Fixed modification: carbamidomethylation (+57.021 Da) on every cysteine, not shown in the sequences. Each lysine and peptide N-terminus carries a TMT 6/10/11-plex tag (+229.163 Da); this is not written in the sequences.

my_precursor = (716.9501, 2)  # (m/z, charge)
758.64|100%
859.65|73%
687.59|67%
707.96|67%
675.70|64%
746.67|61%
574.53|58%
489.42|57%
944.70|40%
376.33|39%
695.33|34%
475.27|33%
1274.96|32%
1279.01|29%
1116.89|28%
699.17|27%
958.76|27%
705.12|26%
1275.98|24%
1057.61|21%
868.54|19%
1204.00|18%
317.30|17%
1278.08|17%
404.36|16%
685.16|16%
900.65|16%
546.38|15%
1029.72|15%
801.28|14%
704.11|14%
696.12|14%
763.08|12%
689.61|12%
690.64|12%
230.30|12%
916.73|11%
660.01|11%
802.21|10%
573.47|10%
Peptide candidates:
#1 SSAVLAWLK (prob. 99%)
Modified residues: only the fixed ones | Molecular formula: C62[13C]8H115N13[15N]2O16 | Precursor error: +0.1 ppm | Intensity explained: 67% | Cleavages seen: 8 of 8 | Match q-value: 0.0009 | Source protein: Titin (Ttn, A2ASS6) | Position in protein: 30349-30357 | Species: Mus musculus
Interpreted peaks:
* 317.30 = b1
* 376.33 = y1 or a2
* 404.36 = b2
* 475.27 = b3
* 489.42 = y2
* 574.53 = b4
* 675.70 = y3
* 687.59 = b5
* 707.96 = p-H2O(2+)
* 746.67 = y4
* 758.64 = b6
* 859.65 = y5
* 916.73 = a7
* 944.70 = b7
* 958.76 = y6
* 1029.72 = y7
* 1057.61 = b8
* 1116.89 = y8

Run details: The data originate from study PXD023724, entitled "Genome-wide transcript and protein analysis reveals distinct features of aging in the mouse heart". Origin (species): Mus musculus. Recorded for this sample: strain: Diversity Outbred; material: heart; mixed in run: 10 mice of ages 6, 12 and 18 months, both sexes. Protease for the digest: trypsin. Data were collected with CID fragmentation on Orbitrap Fusion. Fragments were measured at unit resolution, so match them within 0.5 m/z.